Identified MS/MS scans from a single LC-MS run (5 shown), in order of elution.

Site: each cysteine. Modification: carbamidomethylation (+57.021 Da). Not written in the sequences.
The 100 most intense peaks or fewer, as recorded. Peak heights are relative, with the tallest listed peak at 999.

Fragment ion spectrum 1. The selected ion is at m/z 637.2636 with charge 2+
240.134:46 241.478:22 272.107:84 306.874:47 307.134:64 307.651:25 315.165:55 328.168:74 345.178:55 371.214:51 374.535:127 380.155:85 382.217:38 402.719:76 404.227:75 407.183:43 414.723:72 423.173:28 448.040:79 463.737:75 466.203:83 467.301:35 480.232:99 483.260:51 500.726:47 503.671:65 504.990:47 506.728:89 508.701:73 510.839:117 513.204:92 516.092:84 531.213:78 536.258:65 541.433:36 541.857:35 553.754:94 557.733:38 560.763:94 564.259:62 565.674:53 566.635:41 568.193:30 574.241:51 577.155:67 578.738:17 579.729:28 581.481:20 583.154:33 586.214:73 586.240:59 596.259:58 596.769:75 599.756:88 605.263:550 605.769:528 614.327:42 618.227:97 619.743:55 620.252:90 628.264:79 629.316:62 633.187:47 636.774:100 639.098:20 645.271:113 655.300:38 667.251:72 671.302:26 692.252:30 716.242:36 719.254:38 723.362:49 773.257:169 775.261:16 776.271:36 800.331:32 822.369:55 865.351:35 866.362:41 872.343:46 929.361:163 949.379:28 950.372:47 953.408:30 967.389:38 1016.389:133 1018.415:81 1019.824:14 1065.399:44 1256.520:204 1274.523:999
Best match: EKSGVGM[+15.9949]M[+15.9949]DCK
Probability: 90%
Chemical formula: C48H84N14O20S3
Protein: Elongation factor Ts (tsf, B8GWS2)
Position in protein: 14-24
Assignments:
| m/z | ion |
|---|---|
| 716.24 | y(5) |
| 773.26 | y(6) |
| 872.34 | y(7) |
| 929.36 | y(8) |
| 1016.39 | y(9) |
| 508.70 | y(9)(2+) |
| 345.18 | b(3) |
| 967.39 | b(9) |
| 240.13 | b(2)-H2O |
| 483.26 | b(5)-H2O |
| 949.38 | b(9)-H2O |
| 950.37 | b(9)-NH3 |
| 628.26 | prec-H2O(2+) |

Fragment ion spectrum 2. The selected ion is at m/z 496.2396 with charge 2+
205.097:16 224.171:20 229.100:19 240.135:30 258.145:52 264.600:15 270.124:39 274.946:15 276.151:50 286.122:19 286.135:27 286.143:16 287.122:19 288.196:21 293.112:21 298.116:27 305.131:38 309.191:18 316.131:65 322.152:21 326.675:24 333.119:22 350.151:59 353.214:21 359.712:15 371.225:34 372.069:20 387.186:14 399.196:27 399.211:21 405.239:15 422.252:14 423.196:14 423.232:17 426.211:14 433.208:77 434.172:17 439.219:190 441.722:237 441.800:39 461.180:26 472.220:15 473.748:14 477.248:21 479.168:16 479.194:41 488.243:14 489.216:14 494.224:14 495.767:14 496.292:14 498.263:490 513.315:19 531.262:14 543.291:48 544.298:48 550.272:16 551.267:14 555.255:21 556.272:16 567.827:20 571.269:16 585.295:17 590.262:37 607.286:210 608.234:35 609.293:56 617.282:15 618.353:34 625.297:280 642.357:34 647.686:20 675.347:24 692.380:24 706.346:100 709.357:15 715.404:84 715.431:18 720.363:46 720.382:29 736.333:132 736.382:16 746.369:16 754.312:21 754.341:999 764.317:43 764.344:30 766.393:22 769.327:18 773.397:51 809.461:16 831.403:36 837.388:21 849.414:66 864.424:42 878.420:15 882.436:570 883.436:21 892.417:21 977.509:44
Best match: GPMVGEVM[+15.9949]R
Probability: 90%
Chemical formula: C40H70N12O13S2
Protein: Poly(A) polymerase/tRNA-nucleotidyltransferase (CCNA_00413, A0A0H3C6S6)
Position in protein: 378-386
Assignments:
| m/z | ion |
|---|---|
| 322.15 | y(2) |
| 550.27 | y(4) |
| 607.29 | y(5) |
| 706.35 | y(6) |
| 837.39 | y(7) |
| 286.12 | b(3) |
| 305.13 | y(2)-NH3 |
| 590.26 | y(5)-NH3 |
| 642.36 | y(6)-CH4SO |
| 773.40 | y(7)-CH4SO |

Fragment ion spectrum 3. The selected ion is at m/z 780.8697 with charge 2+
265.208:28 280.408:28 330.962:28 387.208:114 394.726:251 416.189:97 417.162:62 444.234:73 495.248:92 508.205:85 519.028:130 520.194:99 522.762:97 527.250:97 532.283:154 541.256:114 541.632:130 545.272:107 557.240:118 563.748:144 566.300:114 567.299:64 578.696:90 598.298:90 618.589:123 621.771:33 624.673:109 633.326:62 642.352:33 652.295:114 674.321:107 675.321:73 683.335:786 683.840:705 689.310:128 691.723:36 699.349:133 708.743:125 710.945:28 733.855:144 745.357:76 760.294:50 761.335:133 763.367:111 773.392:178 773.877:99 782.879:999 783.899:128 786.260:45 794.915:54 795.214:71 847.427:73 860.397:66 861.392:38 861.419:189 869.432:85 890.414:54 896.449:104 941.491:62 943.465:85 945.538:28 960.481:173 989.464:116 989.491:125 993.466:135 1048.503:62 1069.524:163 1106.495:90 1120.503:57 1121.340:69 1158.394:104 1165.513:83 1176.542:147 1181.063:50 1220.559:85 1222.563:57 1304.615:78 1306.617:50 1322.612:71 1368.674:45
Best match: LAAEGCVVSESAPDR
Probability: 90%
Chemical formula: C63H105N19O25S
Protein: DNA recombination-mediator protein A, SMF family (dprA, A0A0H3C9B5)
Position in protein: 190-204
Assignments:
| m/z | ion |
|---|---|
| 387.21 | y(3) |
| 545.27 | y(5) |
| 674.32 | y(6) |
| 761.34 | y(7) |
| 860.40 | y(8) |
| 1176.54 | y(11) |
| 527.25 | y(5)-H2O |
| 941.49 | y(9)-H2O |
| 683.34 | b(7)-H2O |
| 869.43 | b(9)-H2O |
| 675.32 | y(6)+i |

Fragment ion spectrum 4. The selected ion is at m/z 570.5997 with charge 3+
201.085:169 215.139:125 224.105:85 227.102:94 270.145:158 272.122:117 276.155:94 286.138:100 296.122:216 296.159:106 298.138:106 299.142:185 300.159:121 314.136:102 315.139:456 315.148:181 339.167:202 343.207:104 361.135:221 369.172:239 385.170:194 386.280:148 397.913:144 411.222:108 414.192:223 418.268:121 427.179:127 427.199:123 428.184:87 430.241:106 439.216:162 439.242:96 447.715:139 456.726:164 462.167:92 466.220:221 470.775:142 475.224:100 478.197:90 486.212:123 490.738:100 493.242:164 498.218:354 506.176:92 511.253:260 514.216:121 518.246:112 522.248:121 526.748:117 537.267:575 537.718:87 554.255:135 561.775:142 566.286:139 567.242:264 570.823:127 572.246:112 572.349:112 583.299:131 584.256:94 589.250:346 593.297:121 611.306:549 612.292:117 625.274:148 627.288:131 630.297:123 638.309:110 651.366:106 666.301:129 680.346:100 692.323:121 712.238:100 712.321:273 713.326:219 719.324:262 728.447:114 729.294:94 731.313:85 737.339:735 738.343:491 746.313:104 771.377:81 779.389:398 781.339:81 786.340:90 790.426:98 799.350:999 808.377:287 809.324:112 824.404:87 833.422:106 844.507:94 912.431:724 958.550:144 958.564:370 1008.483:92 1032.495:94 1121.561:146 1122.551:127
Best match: ELAPEAPAAEAAPESAEG
Probability: 90%
Chemical formula: C72H112N18O30
Protein: Small ribosomal subunit protein uS2 (rpsB, B8GWS3)
Position in protein: 251-268
Assignments:
| m/z | ion |
|---|---|
| 589.25 | y(6) |
| 731.31 | y(8) |
| 411.22 | b(4) |
| 611.31 | b(6) |
| 779.39 | b(8) |
| 1121.56 | b(12) |
| 296.16 | b(3)-H2O |
| 522.25 | b(5)-H2O |
| 593.30 | b(6)-H2O |
| 1032.50 | b(11)-H2O |
| 215.14 | a(2) |

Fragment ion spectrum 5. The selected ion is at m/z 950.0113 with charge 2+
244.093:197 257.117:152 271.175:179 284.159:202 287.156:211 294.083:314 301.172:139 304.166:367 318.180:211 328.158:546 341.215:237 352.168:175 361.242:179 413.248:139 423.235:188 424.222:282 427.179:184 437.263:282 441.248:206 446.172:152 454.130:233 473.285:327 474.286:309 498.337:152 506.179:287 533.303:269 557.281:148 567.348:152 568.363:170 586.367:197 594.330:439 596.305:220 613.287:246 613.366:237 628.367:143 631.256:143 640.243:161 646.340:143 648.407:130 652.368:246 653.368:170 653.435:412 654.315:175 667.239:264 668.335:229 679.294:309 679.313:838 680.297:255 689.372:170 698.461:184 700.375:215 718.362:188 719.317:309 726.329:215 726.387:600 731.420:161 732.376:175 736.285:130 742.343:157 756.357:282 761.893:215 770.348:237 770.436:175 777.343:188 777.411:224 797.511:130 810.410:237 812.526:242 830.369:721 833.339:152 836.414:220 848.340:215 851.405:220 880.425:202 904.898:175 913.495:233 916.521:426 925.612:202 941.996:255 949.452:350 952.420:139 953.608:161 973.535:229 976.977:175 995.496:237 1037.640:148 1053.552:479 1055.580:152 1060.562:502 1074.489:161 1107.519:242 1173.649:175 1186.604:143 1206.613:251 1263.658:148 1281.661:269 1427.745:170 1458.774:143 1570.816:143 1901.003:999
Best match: AANALGLDLSQQMLNIAR
Probability: 90%
Chemical formula: C80H139N25O26S
Protein: ArsR family/SAM-dependent transcriptional regulator (CCNA_02225, A0A0H3C9V6)
Position in protein: 174-191
Assignments:
| m/z | ion |
|---|---|
| 473.29 | y(4) |
| 586.37 | y(5) |
| 973.54 | y(8) |
| 1060.56 | y(9) |
| 1173.65 | y(10) |
| 1458.77 | y(13) |
| 328.16 | b(4) |
| 441.25 | b(5) |
| 726.39 | b(8) |
| 700.38 | y(6)-NH3 |
| 423.24 | b(5)-H2O |
| 424.22 | b(5)-NH3 |
| 594.33 | b(7)-NH3 |

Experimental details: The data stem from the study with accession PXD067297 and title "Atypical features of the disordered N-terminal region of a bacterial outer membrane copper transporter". The analysed material came from Caulobacter vibrioides NA1000. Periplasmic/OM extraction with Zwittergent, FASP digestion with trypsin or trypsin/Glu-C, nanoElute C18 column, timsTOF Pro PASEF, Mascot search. Recorded for this sample: strain: NA1000; medium: PYE. The proteins were cleaved with trypsin. Acquired on timsTOF Pro.